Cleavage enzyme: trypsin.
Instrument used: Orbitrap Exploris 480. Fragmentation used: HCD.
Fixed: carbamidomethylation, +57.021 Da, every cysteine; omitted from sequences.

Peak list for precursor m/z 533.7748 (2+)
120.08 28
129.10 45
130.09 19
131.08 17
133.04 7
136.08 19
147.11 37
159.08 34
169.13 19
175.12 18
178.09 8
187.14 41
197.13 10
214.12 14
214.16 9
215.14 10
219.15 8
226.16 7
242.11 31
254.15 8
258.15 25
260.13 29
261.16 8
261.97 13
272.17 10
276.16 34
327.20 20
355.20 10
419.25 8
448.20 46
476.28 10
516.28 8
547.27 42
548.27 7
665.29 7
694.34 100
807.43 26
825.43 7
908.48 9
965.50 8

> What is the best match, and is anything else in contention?
TGTIFVGDEK
Estimated confidence: almost certain, 99%

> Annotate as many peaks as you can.
* 120.08 = imm(F)
* 129.10 = y1-H2O
* 130.09 = y1-NH3
* 131.08 = a2
* 147.11 = y1
* 159.08 = b2
* 187.14 = TI-CO internal
* 197.13 = TI-H2O internal
* 215.14 = TI internal
* 242.11 = b3-H2O
* 258.15 = y2-H2O
* 260.13 = b3
* 261.16 = IF internal
* 276.16 = y2
* 355.20 = b4-H2O
* 448.20 = y4
* 547.27 = y5
* 694.34 = y6
* 807.43 = y7
* 908.48 = y8
* 965.50 = y9

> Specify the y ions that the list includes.
y1, y2, y4, y5, y6, y7, y8 and y9.

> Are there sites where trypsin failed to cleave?
There are none.

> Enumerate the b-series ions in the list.
b2 and b3.